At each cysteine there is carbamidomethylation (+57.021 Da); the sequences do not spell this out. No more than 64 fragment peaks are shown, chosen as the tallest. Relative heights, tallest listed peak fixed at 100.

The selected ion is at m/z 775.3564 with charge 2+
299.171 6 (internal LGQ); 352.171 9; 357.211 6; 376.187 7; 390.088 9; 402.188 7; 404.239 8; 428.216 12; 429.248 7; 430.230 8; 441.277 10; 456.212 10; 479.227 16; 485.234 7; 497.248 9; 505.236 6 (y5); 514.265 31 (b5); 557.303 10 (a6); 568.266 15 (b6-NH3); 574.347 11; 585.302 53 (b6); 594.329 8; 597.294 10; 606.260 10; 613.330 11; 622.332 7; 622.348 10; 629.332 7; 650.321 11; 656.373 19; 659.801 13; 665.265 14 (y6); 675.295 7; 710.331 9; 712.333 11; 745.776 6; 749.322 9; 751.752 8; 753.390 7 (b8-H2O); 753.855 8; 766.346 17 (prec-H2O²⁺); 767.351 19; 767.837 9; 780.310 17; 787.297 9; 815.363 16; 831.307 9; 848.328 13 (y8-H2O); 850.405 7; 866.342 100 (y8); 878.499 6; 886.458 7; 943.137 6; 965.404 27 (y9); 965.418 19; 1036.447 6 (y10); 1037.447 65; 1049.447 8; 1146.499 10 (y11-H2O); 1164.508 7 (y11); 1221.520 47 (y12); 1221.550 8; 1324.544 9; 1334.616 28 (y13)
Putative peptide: TNLGQAVSNCGN[Deamidated]GTR
Conf.: fairly confident
Next best: none close
Formula: C59H100N22O25S
Calculated mass: 1548.6951 Da
Mass error: +2.0 ppm
Matched intensity: 44%
Bond coverage: 8 of 14
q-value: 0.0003
Species: Caulobacter vibrioides
Neutral mass: 1548.698 Da

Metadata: Species of origin: Caulobacter vibrioides NA1000. The sample: strain: NA1000; material: whole cells. For digestion, trypsin was used. Instrument | timsTOF Pro.